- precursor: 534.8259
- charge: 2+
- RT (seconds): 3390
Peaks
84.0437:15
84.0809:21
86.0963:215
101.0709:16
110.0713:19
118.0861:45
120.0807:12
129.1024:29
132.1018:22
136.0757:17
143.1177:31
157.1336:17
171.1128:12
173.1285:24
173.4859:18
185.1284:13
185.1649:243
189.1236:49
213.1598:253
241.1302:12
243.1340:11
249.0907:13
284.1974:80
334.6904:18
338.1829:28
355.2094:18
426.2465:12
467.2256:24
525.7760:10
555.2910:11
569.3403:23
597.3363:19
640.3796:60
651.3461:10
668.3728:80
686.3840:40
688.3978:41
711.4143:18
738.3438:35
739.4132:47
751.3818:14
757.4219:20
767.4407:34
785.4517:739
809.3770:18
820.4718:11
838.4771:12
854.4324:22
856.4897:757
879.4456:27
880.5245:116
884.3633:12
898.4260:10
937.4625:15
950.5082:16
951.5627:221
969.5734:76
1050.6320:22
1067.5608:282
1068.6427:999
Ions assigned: y1 (118.0861); y2 (189.1236); y6 (688.3978); y7 (785.4517); y8 (856.4897); y9 (969.5734); b2 (213.1598); b3 (284.1974); b7 (767.4407); b8 (880.5245); b9 (951.5627); y2-H2O (171.1128); y5-H2O (569.3403); y8-H2O (838.4771); a2 (185.1649); precursor (1068.6427); int LA-CO (157.1336); int LA (185.1284); int EL (243.1340); int PTR (355.2094); int APTR (426.2465); int PTREL (597.3363); int PTRELA (668.3728); immonium E-H2O (84.0437); immonium L/I (86.0963)
Proposed sequence: VLAPTRELAV
Certainty: 0.99
Mods: none
Elemental formula: C48H85N13O14
Intensity explained: 80%
Backbone bonds with an ion: 7 of 9
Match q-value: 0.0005

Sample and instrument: This sample is of Homo sapiens origin. The sample: run type: fraction series; strain: SK-N-MC expressing HLA-A*02:01; material: cells; health: Ewing sarcoma; treatment: untreated; extract: HLA class I peptides (bb7.2 immunoprecipitation); fraction: 9. Protease digestion: not performed. Run on Orbitrap Fusion.